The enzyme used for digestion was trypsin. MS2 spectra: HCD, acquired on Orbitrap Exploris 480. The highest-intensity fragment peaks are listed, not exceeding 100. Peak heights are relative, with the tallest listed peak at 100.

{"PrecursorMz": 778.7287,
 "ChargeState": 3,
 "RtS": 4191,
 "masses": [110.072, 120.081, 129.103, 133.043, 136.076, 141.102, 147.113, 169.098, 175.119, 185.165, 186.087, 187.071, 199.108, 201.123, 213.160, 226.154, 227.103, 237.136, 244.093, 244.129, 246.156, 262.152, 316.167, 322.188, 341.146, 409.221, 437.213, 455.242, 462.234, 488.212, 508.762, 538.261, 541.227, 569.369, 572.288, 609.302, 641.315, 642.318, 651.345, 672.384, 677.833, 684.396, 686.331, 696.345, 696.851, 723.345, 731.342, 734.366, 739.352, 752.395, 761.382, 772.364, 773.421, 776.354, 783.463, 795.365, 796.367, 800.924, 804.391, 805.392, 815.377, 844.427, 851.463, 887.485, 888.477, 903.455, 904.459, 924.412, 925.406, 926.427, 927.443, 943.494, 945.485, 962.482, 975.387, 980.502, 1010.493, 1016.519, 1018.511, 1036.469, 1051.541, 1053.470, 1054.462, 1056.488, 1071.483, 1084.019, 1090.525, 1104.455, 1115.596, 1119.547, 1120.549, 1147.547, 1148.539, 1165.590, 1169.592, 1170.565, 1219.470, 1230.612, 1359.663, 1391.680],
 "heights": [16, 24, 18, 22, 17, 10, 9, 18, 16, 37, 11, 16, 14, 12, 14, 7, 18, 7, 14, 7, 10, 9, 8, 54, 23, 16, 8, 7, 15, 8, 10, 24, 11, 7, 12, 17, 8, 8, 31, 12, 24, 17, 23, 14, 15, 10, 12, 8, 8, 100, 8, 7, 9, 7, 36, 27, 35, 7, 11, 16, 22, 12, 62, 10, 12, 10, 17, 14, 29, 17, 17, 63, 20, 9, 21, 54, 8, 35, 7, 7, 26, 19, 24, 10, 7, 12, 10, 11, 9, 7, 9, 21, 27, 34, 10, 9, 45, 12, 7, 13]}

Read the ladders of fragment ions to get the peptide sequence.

The precursor ion at m/z 778.7287 carries charge 3+, so its neutral mass is 2333.164 Da.

The y series is read from the C-terminus and starts from water plus a proton (19.018):
y1 175.119: +156.101 = R
y2 322.188: +147.069 = F
y3 437.213: +115.025 = D
y4 538.261: +101.048 = T
y5 651.345: +113.084 = L/I
y6 752.395: +101.050 = T
y7 851.463: +99.068 = V
y8 980.502: +129.039 = E
y9 1051.541: +71.039 = A
y10 1165.590: +114.049 = N
y12 1391.680: +226.090 = a gap consistent with E + P
The gap from the last y ion to the whole peptide (MH+) is 942.49, which corresponds to an unresolved gap

b series | from N-terminus | start H+ (1.007):
b2 213.160: +212.153 = a gap consistent with L/I + V
b? 569.369: +356.209 = an unresolved gap
b? 684.396: +115.027 = D
b? 783.463: +99.067 = V
b? 943.494: +160.031 = C(+57.02)
b? 1169.592: +226.098 = a gap consistent with E + P

From these steps alone: <212.153><356.209>DVC(cam)<226.098>NAEVTLTDFR. L is written for L/I.

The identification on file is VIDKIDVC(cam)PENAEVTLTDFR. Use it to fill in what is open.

212.153: VI, 212.152 by calculation
356.209: DKI, 356.206 by calculation
226.098: PE, 226.095 by calculation
The whole peptide comes to 2333.157 Da, against 2333.164 measured.

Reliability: near certain, 99%
Identified fragments: 120.081 (F immonium) | 133.043 (C(cam) immonium) | 175.119 (y_1) | 185.165 (a_2) | 186.087 (NA internal) | 199.108 (PE-CO internal) | 201.123 (VT internal) | 213.160 (b_2) | 227.103 (PE internal) | 244.093 (EN internal) | 244.129 (DK internal) | 322.188 (y_2) | 341.146 (PEN internal) | 437.213 (y_3) | 538.261 (y_4) | 541.227 (PENAE internal) | 569.369 (b_5) | 642.318 (b_11²⁺) | 651.345 (y_5) | 677.833 (b_12²⁺) | 684.396 (b_6) | 696.345 (y_12²⁺) | 696.851 (y_12²⁺ iso1) | 752.395 (y_6) | 776.354 (y_13²⁺) | 783.463 (b_7) | 851.463 (y_7) | 943.494 (b_8) | 980.502 (y_8) | 1051.541 (y_9) | 1165.590 (y_10) | 1169.592 (b_10) | 1391.680 (y_12)
Likely co-fragmented peptide: AFVHWYVGEGMEEGEFSEAR, 3+, precursor 777.35. Ions: 246.156 (y_2) | 455.242 (b_4) | 462.234 (y_4) | 609.302 (y_5) | 795.365 (y_7) | 903.455 (b_7) | 924.412 (y_8)